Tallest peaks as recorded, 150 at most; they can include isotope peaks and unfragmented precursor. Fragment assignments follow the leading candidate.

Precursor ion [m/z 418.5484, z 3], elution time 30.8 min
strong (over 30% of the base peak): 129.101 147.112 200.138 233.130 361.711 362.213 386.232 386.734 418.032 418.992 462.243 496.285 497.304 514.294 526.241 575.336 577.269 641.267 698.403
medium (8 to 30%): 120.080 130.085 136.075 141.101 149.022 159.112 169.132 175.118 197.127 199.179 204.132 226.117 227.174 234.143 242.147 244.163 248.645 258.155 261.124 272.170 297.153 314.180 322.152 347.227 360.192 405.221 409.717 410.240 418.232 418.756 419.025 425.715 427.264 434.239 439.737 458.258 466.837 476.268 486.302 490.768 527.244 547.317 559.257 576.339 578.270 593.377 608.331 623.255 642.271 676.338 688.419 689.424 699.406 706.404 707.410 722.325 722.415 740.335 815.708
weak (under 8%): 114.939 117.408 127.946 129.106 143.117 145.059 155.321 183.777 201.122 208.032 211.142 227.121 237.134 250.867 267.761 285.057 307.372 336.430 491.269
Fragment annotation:
m/z 175.118: y(1)
m/z 322.152: y(2)
m/z 526.241: y(4)
m/z 641.267: y(5)
m/z 740.335: y(6)
m/z 314.180: b(3)
m/z 427.264: b(4)
m/z 514.294: b(5)
m/z 258.155: y(2)-CH4SO
m/z 405.221: y(3)-CH4SO
m/z 462.243: y(4)-CH4SO
m/z 577.269: y(5)-CH4SO
m/z 623.255: y(5)-H2O
m/z 676.338: y(6)-CH4SO
m/z 722.325: y(6)-H2O
m/z 297.153: b(3)-NH3
m/z 410.240: b(4)-NH3
m/z 496.285: b(5)-H2O
m/z 248.645: b(5)-H2O²⁺
m/z 486.302: a(5)
m/z 120.080: Imm-F
m/z 527.244: y(4) iso1
m/z 578.270: y(5)-CH4SO iso1
m/z 642.271: y(5) iso1
Top hit: KGQISVDGFM[Oxidation]R
Posterior probability: 99%
Close rivals: n/a
Chemical formula: C53H88N16O17S; Monoisotopic mass: 1252.6234 Da; Precursor mass error: -0.0 ppm; Explained intensity: 29%; Protein match: 1-phosphatidylinositol 4,5-bisphosphate phosphodiesterase beta-1 (PLCB1, Q9NQ66); Species: Homo sapiens; Precursor neutral mass: 1252.623 Da; Order not fixed by the main ion series: K1-Q3, G8-F9

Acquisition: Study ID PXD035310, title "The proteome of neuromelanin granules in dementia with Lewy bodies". This one is from Homo sapiens. The peptides result from digestion with trypsin. Data were collected with HCD fragmentation on Orbitrap Fusion Lumos.